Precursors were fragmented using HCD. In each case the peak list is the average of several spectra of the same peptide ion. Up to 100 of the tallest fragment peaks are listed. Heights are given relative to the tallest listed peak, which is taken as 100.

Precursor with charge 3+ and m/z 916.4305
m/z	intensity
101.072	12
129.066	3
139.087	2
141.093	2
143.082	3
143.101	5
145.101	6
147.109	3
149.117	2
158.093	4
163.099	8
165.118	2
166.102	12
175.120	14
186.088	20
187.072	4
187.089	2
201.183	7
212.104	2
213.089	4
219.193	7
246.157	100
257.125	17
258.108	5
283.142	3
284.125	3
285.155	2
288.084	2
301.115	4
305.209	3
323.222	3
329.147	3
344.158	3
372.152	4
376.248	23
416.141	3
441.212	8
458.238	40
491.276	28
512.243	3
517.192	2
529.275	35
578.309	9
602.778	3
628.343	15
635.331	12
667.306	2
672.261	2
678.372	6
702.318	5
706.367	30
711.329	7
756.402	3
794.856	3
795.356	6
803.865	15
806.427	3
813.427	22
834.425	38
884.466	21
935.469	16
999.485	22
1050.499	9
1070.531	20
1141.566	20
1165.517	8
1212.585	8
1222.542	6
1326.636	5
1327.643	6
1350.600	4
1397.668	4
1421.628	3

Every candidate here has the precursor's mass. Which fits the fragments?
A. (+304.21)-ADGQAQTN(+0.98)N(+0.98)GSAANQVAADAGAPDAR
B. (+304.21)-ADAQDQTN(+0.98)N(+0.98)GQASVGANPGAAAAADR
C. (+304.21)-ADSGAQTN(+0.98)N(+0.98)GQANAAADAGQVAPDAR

(+304.21)-ADSGAQTN(+0.98)N(+0.98)GQANAAADAGQVAPDAR, candidate C. Ion matches (b and y): 11 for A, 3 for B and 26 for C.

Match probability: 0.99
Fragment ions: 101.07 imm Q, 129.07 internal GA, 143.08 internal AA, 158.09 y1-NH3, 175.12 y1, 186.09 internal GQ, 187.07 internal AD, 187.09 internal GQ 13C, 213.09 internal PD, 246.16 y2, 257.13 internal GAQ, 258.11 internal AAD, 284.13 internal APD, 285.16 internal GQV, 288.08 internal N(+0.98)N(+0.98)G, 301.12 internal N(+0.98)GQ, 305.21 tag ion, 329.15 internal AAAD, 344.16 y3-NH3, 372.15 internal N(+0.98)GQA, 376.25 b1, 416.14 internal N(+0.98)N(+0.98)GQ, 441.21 y4-NH3, 458.24 y4, 491.28 b2, 512.24 y5-NH3, 529.28 y5, 578.31 b3, 628.34 y6, 635.33 b4, 678.37 a5, 706.37 b5, 756.40 y7, 806.43 a6, 813.43 y8, 834.43 b6, 884.47 y9, 935.47 b7, 999.49 y10, 1050.50 b8, 1070.53 y11, 1141.57 y12, 1165.52 b9, 1212.59 y13, 1222.54 b10, 1326.64 y14, 1327.64 y14 13C, 1350.60 b11, 1397.67 y15, 1421.63 b12